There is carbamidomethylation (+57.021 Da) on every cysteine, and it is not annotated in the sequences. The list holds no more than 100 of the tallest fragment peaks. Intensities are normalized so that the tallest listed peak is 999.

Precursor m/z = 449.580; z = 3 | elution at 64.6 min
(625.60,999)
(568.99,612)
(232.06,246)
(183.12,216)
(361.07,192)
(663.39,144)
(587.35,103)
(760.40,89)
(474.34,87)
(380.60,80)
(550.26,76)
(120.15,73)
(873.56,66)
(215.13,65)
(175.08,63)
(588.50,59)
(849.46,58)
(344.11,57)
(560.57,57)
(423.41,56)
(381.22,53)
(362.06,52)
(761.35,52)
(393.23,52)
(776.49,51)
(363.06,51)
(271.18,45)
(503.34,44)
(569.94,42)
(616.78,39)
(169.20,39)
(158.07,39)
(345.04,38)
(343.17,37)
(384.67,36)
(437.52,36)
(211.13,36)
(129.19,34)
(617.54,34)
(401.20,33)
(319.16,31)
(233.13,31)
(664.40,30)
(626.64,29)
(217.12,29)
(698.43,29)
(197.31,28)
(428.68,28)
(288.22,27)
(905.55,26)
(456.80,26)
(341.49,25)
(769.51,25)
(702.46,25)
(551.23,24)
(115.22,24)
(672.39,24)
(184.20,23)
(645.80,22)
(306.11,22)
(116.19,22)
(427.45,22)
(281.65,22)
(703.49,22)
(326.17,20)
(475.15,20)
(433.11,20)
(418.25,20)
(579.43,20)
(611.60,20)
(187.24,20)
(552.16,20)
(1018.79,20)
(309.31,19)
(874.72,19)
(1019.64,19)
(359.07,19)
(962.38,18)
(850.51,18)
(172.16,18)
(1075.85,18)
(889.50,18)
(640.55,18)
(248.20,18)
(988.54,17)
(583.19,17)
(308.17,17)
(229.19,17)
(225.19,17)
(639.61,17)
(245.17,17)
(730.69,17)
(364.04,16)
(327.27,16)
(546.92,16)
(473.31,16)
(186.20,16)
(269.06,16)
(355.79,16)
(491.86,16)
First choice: PLMRFDLIEGR, confident
PTMs: none
Matched intensity: 56%
Bonds covered: 10 of 10
Order not shown by the fragments: none
Fragment annotation: 120.15 imm. F, 175.08 y1+, 183.12 a2+, 211.13 b2+, 232.06 y2+, 361.07 y3+, 362.06 y3+ isotope, 474.34 y4+, 475.15 y4+ isotope, 503.34 y8++, 568.99 y9++, 587.35 y5+, 625.60 y10++, 702.46 y6+, 760.40 b6+, 761.35 b6+ isotope, 849.46 y7+, 850.51 y7+ isotope, 873.56 b7+, 874.72 b7+ isotope

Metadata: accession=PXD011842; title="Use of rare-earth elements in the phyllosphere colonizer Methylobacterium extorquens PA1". The sample derives from Methylorubrum extorquens PA1. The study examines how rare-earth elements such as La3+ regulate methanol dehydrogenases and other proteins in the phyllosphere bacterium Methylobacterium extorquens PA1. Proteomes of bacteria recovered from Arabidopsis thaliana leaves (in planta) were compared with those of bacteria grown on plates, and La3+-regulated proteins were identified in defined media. Conditions of this sample: strain: PA1; material: bacterial cells. Protein cleavage by trypsin. Data were collected with HCD fragmentation on Orbitrap Fusion. MS2 resolution: low (0.5 m/z tolerance).